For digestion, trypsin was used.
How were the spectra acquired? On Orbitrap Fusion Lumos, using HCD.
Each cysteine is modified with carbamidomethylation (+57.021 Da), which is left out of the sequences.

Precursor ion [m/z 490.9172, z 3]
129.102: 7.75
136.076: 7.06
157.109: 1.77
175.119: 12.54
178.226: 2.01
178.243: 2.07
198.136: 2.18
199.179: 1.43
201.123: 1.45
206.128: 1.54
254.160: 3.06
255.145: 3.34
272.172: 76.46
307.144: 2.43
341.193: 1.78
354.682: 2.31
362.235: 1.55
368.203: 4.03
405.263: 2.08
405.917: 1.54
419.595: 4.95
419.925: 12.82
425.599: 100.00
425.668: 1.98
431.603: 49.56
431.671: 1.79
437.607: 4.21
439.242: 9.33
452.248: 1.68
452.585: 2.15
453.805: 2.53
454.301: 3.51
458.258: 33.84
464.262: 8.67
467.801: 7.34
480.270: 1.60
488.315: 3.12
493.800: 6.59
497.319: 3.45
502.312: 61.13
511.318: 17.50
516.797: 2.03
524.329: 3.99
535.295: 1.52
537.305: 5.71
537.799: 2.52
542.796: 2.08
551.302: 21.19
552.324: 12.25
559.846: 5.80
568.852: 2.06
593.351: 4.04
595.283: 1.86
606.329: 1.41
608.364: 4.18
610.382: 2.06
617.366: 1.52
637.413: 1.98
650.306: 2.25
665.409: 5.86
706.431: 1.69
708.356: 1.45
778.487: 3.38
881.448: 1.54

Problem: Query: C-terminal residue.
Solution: Arginine (R).

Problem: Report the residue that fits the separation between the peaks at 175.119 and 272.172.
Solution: The difference is 97.053, which corresponds to proline (P), residue mass 97.053.

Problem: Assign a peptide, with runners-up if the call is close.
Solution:
- RAAS[Phospho]ALLLRS[Phospho]PR | firm

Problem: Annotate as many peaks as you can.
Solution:
157.109,y1-H2O
175.119,y1
254.160,y2-H2O
255.145,y2-NH3
272.172,y2
341.193,y3-H3PO4
354.682,y5²⁺
362.235,y6-H3PO4²⁺
368.203,b4-H3PO4
439.242,b5-H3PO4
454.301,y8-H3PO4²⁺
458.258,p-H3PO4³⁺
467.801,b9-H3PO4²⁺
516.797,b9²⁺
537.799,y9-H3PO4²⁺
551.302,b10-H3PO4²⁺
552.324,b6-H3PO4
595.283,y4
610.382,y5-H3PO4
650.306,b6
665.409,b7-H3PO4
708.356,y5
778.487,b8-H3PO4

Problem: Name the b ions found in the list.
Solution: b6 and b9.

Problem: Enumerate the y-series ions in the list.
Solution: y1, y2, y4 and y5.

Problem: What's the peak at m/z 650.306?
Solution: The signal at m/z 650.306 is annotated b6: the first 6 residues (RAASAL), charge 1+.